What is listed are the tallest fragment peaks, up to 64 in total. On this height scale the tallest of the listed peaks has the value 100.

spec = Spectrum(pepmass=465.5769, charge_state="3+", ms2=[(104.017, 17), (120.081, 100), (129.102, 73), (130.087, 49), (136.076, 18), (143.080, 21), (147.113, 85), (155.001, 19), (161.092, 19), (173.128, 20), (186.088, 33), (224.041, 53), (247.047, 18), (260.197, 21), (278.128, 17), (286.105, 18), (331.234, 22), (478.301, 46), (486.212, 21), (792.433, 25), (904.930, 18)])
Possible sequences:
#1 ISTDSVNAEFALK (prob. 0.90)
Modified residues: none
Elemental formula: C61H99N15O22
Calculated monoisotopic mass: 1393.7089 Da
Mass error: -0.0 ppm
Protein match: Phosphoenolpyruvate-protein phosphotransferase (ptsI, P08838)
Residues: 93-105
Protein's organism: Bacillus subtilis
Observed mass: 1393.709 Da
Peak identities:
mz,ion
120.081,imm F
129.102,y1-H2O
130.087,y1-NH3
147.113,y1
173.128,a2
186.088,NA internal
260.197,y2
331.234,y3
478.301,y4

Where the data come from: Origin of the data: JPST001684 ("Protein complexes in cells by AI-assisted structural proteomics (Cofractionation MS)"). Sample origin: Bacillus subtilis subsp. subtilis str. 168. Experimental condition: strain: 168. The enzyme used for digestion was trypsin. Note that the instrument was Q Exactive.